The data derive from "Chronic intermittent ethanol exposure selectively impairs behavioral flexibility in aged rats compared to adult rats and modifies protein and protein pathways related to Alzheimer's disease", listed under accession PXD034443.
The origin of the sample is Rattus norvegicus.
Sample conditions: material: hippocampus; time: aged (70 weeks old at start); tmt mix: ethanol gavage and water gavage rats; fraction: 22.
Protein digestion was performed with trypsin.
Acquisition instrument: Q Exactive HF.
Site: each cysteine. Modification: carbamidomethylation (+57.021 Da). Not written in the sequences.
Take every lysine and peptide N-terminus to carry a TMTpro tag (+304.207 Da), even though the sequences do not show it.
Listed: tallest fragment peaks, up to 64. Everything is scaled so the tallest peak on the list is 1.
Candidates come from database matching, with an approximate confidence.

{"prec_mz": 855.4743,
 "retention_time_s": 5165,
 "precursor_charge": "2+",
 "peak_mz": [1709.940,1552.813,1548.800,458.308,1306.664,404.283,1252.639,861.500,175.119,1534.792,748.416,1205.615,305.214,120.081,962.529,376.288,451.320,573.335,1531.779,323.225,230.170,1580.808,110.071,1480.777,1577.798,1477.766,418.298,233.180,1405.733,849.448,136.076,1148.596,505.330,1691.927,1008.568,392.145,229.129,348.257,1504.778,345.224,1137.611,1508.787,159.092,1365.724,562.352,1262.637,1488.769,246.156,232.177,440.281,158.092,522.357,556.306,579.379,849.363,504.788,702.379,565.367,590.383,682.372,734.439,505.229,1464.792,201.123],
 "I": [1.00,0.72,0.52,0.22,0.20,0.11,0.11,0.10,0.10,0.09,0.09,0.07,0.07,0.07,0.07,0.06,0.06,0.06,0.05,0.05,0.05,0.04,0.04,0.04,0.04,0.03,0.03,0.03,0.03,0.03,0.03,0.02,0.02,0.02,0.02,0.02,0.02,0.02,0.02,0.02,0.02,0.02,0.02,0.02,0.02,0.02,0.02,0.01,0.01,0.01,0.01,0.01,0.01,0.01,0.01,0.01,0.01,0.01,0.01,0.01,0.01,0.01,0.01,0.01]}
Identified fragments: 120.081 immonium F, 158.092 y(1)-NH3, 175.119 y(1), 229.129 y(2)-NH3, 246.156 y(2), 305.214 tag ion, 345.224 y(3), 376.288 a(1), 392.145 internal FED, 404.283 b(1), 458.308 y(4), 505.229 internal LFED, 505.330 b(2), 556.306 y(5)-NH3, 562.352 b(3), 573.335 y(5), 702.379 y(6), 748.416 b(5), 849.448 y(7), 861.500 b(6), 962.529 y(8), 1008.568 b(7), 1137.611 b(8), 1148.596 y(10), 1205.615 y(11), 1252.639 b(9), 1306.664 y(12), 1365.724 b(10), 1464.792 b(11), 1709.940 precursor
Suggested sequence: VTGGELFEDIVAR - 99%
Modifications: only the fixed ones
Chemical formula: C70[13C]7H125N17[15N]2O24
Theoretical neutral mass: 1708.9320 Da
Share of listed intensity explained: 56%
Precursor neutral mass: 1708.934 Da
Peptide ends: one end was not made by the enzyme
Order taken from the database: G4-E5